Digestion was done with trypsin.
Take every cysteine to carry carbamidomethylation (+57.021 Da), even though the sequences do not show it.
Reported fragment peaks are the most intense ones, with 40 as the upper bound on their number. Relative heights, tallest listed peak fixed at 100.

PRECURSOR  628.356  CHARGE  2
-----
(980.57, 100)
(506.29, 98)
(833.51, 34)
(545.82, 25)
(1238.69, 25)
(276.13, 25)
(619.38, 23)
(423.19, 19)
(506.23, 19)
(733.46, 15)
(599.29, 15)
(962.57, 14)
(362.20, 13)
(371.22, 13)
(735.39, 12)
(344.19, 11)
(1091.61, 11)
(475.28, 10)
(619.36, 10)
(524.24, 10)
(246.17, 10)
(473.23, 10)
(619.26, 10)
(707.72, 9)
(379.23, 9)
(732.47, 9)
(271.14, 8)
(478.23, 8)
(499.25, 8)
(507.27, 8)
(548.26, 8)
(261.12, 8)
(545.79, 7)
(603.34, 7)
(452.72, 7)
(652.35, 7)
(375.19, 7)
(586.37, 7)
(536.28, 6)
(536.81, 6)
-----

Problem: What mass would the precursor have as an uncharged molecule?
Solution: Multiplying (m/z − 1.00728) by 2 gives a neutral mass of 1254.697 Da.

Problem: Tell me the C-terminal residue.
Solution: Lysine, symbol K.

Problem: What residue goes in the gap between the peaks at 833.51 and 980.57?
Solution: Peak-to-peak difference 147.06; matches phenylalanine (F), residue mass 147.07.

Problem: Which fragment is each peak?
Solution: 506.29: y4, 619.38: y5 +I, 732.47: y6 +L, 833.51: y7 +T, 980.57: y8 +F, 276.13: b2 +FQ, 423.19: b3 +F, 524.24: b4 +T, 962.57: y8-18, 545.82: y9-18(2+), 506.23: b4-18, 1091.61: b9-18, 619.36: prec-18(2+), 362.20: int FTL

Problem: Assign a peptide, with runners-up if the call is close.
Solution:
- FQFTLIPYVK, probability 0.99

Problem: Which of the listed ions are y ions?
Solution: y4, y5, y6, y7 and y8.